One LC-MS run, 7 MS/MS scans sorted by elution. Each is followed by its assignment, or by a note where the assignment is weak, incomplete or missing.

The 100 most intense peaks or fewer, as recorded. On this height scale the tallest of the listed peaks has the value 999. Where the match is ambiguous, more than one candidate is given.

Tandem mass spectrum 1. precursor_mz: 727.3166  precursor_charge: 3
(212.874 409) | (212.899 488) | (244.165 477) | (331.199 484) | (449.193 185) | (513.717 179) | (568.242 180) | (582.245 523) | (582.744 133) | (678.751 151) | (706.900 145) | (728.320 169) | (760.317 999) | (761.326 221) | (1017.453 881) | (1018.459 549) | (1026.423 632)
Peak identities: {"244.165": "y2", "331.199": "y3", "1017.453": "y9", "760.317": "b8", "449.193": "b9++", "1026.423": "b10", "513.717": "b10++", "582.245": "b11++", "582.744": "b11++ M+1", "761.326": "b8 M+1", "1018.459": "y9 M+1"}
Top hit: RGGGETSDHEHPVDMEDSPK
Confidence in the match: 90%
Chemical formula: C87H134N28O36S | Calculated mass: 2178.9236 Da | Explained intensity: 77% | Species: Dreissena polymorpha

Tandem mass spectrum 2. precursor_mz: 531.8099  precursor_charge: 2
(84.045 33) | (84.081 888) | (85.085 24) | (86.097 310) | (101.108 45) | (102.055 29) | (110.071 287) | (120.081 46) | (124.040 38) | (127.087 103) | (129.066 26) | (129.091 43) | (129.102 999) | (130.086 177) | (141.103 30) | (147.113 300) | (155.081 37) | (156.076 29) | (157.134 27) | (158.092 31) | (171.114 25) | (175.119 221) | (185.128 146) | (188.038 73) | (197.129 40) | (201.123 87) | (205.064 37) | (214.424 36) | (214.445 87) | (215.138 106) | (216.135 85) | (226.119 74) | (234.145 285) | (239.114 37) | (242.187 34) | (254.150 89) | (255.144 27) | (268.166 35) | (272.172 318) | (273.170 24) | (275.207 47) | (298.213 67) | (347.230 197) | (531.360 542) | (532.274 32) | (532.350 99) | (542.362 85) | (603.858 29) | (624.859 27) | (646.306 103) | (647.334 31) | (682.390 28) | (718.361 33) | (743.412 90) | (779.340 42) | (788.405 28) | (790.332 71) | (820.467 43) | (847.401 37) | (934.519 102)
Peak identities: {"147.113": "y1", "275.207": "y2", "542.362": "y5", "820.467": "y7", "934.519": "y8", "788.405": "b7", "129.102": "y1-H2O", "130.086": "y1-NH3", "226.119": "b2-NH3", "101.108": "a1", "84.081": "imm K-NH3", "86.097": "imm L/I", "120.081": "imm F", "85.085": "imm K-NH3 M+1"}
Top hit: KNFMGPLKK
Confidence in the match: 98%
Chemical formula: C49H83N13O11S | Calculated mass: 1061.6056 Da | Explained intensity: 45% | Species: Dreissena polymorpha

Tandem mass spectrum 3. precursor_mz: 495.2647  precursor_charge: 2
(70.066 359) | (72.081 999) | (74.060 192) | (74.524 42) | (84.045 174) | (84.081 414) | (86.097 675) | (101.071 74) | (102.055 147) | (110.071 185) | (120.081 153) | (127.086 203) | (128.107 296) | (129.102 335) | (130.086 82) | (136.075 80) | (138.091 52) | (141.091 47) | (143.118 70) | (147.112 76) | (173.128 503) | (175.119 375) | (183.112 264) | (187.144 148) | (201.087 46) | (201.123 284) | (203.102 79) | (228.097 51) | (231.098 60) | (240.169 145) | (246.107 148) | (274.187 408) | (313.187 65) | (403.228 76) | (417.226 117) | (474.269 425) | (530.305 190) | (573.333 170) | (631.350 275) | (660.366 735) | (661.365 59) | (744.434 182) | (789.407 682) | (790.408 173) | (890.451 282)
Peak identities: {"175.119": "y1", "274.187": "y2", "403.228": "y3", "474.269": "y4", "573.333": "y5", "660.366": "y6", "789.407": "y7", "890.451": "y8", "201.123": "b2", "183.112": "b2-H2O", "173.128": "a2", "201.087": "AE internal", "203.102": "TE-CO internal", "231.098": "TE internal", "72.081": "imm V", "74.060": "imm T", "84.045": "imm E-H2O", "102.055": "imm E", "661.365": "y6 M+1", "790.408": "y7 M+1"}
Top hit: VTESVAEVR
Confidence in the match: 99%
Chemical formula: C41H72N12O16 | Calculated mass: 988.5189 Da | Explained intensity: 58% | Species: Dreissena polymorpha

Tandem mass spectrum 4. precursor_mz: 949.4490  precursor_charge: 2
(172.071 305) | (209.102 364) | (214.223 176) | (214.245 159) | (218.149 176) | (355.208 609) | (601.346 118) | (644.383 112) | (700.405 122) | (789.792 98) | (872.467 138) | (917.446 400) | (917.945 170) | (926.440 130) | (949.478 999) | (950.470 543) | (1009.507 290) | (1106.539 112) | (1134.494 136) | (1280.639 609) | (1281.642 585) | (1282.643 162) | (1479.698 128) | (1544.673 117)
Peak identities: {"218.149": "y2", "355.208": "y3", "601.346": "y5", "700.405": "y6", "872.467": "y8", "1009.507": "y9", "1280.639": "y12", "172.071": "b2", "917.446": "precursor-CH4SO++", "209.102": "HA internal", "917.945": "precursor-CH4SO++ M+1", "1281.642": "y12 M+1", "1282.643": "y12 M+2"}
Top hit: GNLGEM(+15.99)PSSHGDVFVHAK
Confidence in the match: 90%
Chemical formula: C81H124N24O27S | Calculated mass: 1896.8788 Da | Explained intensity: 60% | Species: Dreissena polymorpha

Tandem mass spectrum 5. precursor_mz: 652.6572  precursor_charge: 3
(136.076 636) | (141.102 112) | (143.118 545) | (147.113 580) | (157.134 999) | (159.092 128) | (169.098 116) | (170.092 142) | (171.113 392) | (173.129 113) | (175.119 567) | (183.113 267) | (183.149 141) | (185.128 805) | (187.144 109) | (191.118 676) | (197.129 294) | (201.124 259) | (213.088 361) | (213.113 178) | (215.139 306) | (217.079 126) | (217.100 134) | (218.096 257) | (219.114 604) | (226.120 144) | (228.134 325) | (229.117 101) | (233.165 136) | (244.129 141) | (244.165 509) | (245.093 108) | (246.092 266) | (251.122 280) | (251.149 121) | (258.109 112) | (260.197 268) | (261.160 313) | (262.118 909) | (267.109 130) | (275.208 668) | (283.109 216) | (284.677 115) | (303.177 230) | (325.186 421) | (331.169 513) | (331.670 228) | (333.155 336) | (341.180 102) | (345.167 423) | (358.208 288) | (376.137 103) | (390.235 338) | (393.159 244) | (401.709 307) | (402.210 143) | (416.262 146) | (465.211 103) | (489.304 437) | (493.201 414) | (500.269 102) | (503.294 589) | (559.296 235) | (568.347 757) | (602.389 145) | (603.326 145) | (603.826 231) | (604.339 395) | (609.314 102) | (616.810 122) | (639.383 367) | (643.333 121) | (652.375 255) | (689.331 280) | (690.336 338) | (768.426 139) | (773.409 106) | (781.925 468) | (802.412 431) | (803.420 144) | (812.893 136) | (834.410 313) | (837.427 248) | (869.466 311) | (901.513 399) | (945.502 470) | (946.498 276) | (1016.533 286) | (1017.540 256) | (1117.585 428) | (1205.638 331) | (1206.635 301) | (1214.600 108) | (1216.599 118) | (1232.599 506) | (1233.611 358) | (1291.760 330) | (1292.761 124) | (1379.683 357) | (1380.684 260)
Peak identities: {"147.113": "y1", "275.208": "y2", "390.235": "y3", "489.304": "y4", "602.389": "y5", "901.513": "y8", "1016.533": "y9", "1117.585": "y10", "559.296": "y10++", "1232.599": "y11", "616.810": "y11++", "1379.683": "y12", "690.336": "y12++", "812.893": "y14++", "185.128": "b2", "1214.600": "y11-H2O", "157.134": "a2", "333.155": "AFN internal", "393.159": "FNM internal", "1017.540": "y9 M+1", "1233.611": "y11 M+1", "1380.684": "y12 M+1"}
Top hit: IAFNMFDTDGNQIVDKK
Confidence in the match: 99%
Chemical formula: C86H134N22O28S | Calculated mass: 1954.9459 Da | Explained intensity: 28% | Species: Dreissena polymorpha

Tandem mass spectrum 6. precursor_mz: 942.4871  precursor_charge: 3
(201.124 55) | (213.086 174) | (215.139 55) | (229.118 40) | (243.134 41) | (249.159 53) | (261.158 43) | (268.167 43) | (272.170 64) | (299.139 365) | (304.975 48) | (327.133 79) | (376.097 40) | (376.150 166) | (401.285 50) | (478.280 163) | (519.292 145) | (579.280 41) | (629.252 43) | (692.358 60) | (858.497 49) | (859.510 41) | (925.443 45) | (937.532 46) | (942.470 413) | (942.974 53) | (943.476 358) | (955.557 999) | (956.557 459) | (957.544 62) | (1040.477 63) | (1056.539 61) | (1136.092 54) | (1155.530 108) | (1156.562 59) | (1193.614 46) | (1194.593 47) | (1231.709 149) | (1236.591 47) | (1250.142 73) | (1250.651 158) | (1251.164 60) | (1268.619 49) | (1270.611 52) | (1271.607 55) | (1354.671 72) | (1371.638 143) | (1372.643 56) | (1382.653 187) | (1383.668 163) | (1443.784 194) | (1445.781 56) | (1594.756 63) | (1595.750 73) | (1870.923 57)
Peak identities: {"401.285": "y3", "858.497": "y7", "955.557": "y8", "478.280": "y8++", "1231.709": "y10", "1443.784": "y12", "1136.092": "y19++", "1193.614": "y20++", "1250.142": "y21++", "327.133": "b2", "1040.477": "b8", "1382.653": "b11", "1594.756": "b13", "1870.923": "b15", "937.532": "y8-H2O", "1236.591": "b10-H2O", "299.139": "a2", "201.124": "LD-CO internal", "213.086": "PD internal", "215.139": "IT internal", "229.118": "LD internal", "376.150": "PDY internal", "956.557": "y8 M+1", "1250.651": "y21++ M+1", "1251.164": "y21++ M+2", "1383.668": "b11 M+1", "1595.750": "b13 M+1"}
Top hit: YYLDDVDRITQPDYLPTLQDILR
Confidence in the match: 90%
Chemical formula: C128H197N31O41 | Calculated mass: 2824.4283 Da | Explained intensity: 63% | Species: Dreissena polymorpha

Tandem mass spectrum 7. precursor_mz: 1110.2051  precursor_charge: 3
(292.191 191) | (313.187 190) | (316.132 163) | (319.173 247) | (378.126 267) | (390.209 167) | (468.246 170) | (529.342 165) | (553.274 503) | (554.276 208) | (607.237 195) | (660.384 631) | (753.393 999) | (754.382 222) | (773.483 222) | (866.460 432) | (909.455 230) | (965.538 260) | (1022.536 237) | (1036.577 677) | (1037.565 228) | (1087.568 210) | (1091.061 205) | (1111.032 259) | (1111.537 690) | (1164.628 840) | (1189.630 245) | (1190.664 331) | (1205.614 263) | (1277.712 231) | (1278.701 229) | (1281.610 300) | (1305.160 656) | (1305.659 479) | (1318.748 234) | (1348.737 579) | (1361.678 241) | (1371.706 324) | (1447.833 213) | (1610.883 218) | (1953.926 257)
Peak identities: {"319.173": "y3", "390.209": "y4", "553.274": "y5", "753.393": "y7", "866.460": "y8", "965.538": "y9", "1036.577": "y10", "1164.628": "y11", "1277.712": "y12", "1348.737": "y13", "1447.833": "y14", "1610.883": "y15", "313.187": "AIQ internal", "554.276": "y5 M+1"}
Top hit: MTQIM(+15.99)FETFNC(+57.02)PAMYVAIQAVLSLYASGR
Confidence in the match: 50%
Also possible: MTQIMFETFNC(+57.02)PAM(+15.99)YVAIQAVLSLYASGR, 20%; M(+15.99)TQIMFETFNC(+57.02)PAMYVAIQAVLSLYASGR, 15%
Positional isomers that this scan does not fully resolve.

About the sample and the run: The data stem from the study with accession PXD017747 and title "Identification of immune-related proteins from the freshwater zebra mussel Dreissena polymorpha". The origin of the sample is Dreissena polymorpha. Protease used: trypsin. Run on Q Exactive HF.